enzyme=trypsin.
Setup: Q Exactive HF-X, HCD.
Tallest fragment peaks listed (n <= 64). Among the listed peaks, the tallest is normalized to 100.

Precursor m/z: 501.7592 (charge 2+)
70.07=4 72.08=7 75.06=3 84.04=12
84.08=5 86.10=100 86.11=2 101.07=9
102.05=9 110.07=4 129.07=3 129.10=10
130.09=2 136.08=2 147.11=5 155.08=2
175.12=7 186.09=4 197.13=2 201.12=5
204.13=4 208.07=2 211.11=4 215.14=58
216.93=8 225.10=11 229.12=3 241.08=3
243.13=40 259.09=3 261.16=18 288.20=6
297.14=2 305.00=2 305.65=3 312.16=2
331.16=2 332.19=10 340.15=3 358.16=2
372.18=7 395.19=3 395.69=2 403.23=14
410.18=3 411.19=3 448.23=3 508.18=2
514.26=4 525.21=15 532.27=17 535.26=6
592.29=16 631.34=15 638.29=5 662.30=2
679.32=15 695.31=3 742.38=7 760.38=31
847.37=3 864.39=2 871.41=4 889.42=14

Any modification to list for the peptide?
No modifications to list.

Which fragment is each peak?
y1 (147.11); y2 (204.13); y3 (261.16); y4 (332.19); y5 (403.23); y6 (532.27); y7 (631.34); y8 (760.38); y9 (889.42); b2 (243.13); b3 (372.18); y1-H2O (129.10); y1-NH3 (130.09); y6-H2O (514.26); y9-H2O (871.41); a2 (215.14); int AG-CO (101.07); int AG (129.07); int AGG (186.09); int EV-CO (201.12); int EV-H2O (211.11); int EV (229.12); int EE-H2O (241.08); int EE (259.09); int EEV (358.16); imm. V (72.08); imm. E-H2O (84.04); imm. K-NH3 (84.08); imm. L/I (86.10); imm. E (102.05)

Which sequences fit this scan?
LEEVEAAGGK
Confidence in the match: confident, 99%
Lower-ranked matches: nothing close

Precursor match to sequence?
The m/z should be 501.7587 in theory, so the error is +0.9 ppm.

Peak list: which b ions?
b2 and b3.

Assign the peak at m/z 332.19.
m/z 332.19, ion y4, the last 4 residues (AGGK), charge 1+.

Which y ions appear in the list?
y1, y2, y3, y4, y5, y6, y7, y8 and y9.